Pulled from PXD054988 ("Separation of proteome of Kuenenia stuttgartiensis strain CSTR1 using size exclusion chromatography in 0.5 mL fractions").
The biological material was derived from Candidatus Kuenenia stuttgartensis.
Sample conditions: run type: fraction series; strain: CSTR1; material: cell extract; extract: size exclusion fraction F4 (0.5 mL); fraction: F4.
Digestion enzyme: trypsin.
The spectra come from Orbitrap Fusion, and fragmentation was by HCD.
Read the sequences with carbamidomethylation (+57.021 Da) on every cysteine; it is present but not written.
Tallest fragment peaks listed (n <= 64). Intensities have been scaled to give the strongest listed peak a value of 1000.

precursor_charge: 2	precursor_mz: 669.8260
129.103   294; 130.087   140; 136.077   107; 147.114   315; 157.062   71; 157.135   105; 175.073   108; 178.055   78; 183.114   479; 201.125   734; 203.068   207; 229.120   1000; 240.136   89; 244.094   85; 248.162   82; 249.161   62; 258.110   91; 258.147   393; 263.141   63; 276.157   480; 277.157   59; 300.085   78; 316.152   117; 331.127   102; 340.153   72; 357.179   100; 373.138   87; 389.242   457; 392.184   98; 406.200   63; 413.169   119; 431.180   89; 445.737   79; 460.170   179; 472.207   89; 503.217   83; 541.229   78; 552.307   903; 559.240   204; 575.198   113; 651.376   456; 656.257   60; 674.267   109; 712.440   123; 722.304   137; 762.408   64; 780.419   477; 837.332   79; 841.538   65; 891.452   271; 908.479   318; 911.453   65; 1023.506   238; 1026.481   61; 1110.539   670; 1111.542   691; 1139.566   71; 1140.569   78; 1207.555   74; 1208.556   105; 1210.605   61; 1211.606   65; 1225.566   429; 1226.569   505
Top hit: LDSDQEVYIEK
Estimated confidence: 99%
Modifications: none; Calculated mass: 1337.6351 Da; Explained intensity: 83%; Protein: 4Fe-4S ferredoxin (KsCSTR_40350, Q1Q7P0); Location: 83-93; Precursor neutral mass: 1337.637 Da
Interpreted peaks:
* 229.120 = b2
* 552.307 = y4
* 201.125 = a2
* 1111.542 = y9 isotope
* 1110.539 = y9
* 1226.569 = y10 isotope
* 276.157 = y2
* 780.419 = y6
* 389.242 = y3
* 651.376 = y5
* 1225.566 = y10
* 258.147 = y2-H2O
* 908.479 = y7
* 147.114 = y1
* 129.103 = y1-H2O
* 891.452 = y7-NH3
* 1023.506 = y8
* 203.068 = int. DS
* 559.240 = b5
* 460.170 = int. SDQE
* 130.087 = y1-NH3
* 413.169 = b4-H2O
* 316.152 = b3
* 175.073 = int. DS-CO
* 136.077 = immonium Y
* 1208.556 = y10-H2O isotope
* 331.127 = int. SDQ
* 357.179 = int. QEV
* 392.184 = int. EVY
* 258.110 = int. QE
* 431.180 = b4
* 472.207 = int. DQEV
* 373.138 = int. DQE
* 244.094 = int. DQ
* 445.737 = y7-H2O++
* 541.229 = b5-H2O
* 1207.555 = y10-H2O
* 762.408 = y6-H2O
* 263.141 = int. VY
* 406.200 = int. YIE
* 249.161 = int. YI-CO
* 277.157 = int. YI